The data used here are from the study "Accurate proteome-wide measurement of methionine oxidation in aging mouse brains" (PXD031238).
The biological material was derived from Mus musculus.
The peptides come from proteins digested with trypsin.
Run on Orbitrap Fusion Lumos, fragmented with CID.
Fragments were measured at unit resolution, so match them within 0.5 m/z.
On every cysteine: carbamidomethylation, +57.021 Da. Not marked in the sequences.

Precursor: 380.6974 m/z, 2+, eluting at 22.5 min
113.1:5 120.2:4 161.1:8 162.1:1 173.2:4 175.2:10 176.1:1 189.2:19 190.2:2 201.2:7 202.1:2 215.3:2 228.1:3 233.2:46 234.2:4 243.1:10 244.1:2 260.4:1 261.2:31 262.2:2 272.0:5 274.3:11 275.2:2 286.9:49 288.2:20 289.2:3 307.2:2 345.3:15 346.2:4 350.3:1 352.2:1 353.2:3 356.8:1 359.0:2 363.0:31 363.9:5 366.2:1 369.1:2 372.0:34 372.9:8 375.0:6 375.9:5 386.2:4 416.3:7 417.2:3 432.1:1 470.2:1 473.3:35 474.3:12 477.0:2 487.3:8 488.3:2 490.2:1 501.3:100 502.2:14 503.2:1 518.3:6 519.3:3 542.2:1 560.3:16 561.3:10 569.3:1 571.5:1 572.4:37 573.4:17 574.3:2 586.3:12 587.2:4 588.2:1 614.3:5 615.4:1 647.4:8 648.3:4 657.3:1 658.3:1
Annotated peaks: 175.2 y1 +R, 416.3 y4 +SGP, 473.3 y5 +G, 288.2 b2 +MR, 345.3 b3 +G, 586.3 b6 +SGP, 372.0 prec-H2O++, 474.3 y5 isotope, 587.2 b6 isotope
Assignment: MRGSGPR (60%) or something else (40%)
Precursor neutral mass: 759.380 Da